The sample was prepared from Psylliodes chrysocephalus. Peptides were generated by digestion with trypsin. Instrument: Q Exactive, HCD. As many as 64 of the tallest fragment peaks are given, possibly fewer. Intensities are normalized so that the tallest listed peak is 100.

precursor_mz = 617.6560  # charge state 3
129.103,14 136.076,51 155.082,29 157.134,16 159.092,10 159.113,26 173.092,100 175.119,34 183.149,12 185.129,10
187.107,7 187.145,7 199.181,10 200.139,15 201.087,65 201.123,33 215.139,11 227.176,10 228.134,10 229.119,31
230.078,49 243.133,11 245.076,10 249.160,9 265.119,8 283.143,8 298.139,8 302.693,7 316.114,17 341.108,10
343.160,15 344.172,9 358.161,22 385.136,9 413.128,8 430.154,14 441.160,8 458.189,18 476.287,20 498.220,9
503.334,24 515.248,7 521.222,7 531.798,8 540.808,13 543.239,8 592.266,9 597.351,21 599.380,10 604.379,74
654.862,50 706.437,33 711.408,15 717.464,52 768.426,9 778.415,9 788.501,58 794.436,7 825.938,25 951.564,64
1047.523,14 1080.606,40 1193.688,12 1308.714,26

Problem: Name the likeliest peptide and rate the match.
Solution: AEDNIDLEYAITSIKR
Confidence: high, 99%

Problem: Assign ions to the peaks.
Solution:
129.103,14 [unassigned] 136.076,51 [imm(Y)] 155.082,29 [unassigned] 157.134,16 [int. AI-CO] 159.092,10 [unassigned] 159.113,26 [unassigned] 173.092,100 [a2] 175.119,34 [y1] 183.149,12 [unassigned] 185.129,10 [int. AI]
187.107,7 [unassigned] 187.145,7 [int. IT-CO] 199.181,10 [unassigned] 200.139,15 [y3-NH3²⁺] 201.087,65 [b2] 201.123,33 [int. SI] 215.139,11 [int. IT] 227.176,10 [unassigned] 228.134,10 [int. NI] 229.119,31 [int. ID]
230.078,49 [int. DN] 243.133,11 [int. LE] 245.076,10 [int. ED] 249.160,9 [unassigned] 265.119,8 [unassigned] 283.143,8 [unassigned] 298.139,8 [unassigned] 302.693,7 [y5²⁺] 316.114,17 [b3] 341.108,10 [unassigned]
343.160,15 [int. DNI] 344.172,9 [unassigned] 358.161,22 [int. DLE] 385.136,9 [unassigned] 413.128,8 [b4-NH3] 430.154,14 [b4] 441.160,8 [unassigned] 458.189,18 [int. DNID] 476.287,20 [y8²⁺] 498.220,9 [unassigned]
503.334,24 [y4] 515.248,7 [a5] 521.222,7 [int. DLEY] 531.798,8 [y9-H2O²⁺] 540.808,13 [y9²⁺] 543.239,8 [b5] 592.266,9 [unassigned] 597.351,21 [y10²⁺] 599.380,10 [unassigned] 604.379,74 [y5]
654.862,50 [y11²⁺] 706.437,33 [unassigned] 711.408,15 [y12²⁺] 717.464,52 [y6] 768.426,9 [y13²⁺] 778.415,9 [unassigned] 788.501,58 [y7] 794.436,7 [unassigned] 825.938,25 [y14²⁺] 951.564,64 [y8]
1047.523,14 [unassigned] 1080.606,40 [y9] 1193.688,12 [y10] 1308.714,26 [y11]

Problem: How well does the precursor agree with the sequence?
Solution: Calculated m/z 617.6547 implies an error of +2.2 ppm.

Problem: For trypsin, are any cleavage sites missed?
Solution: 1 missed: after K15.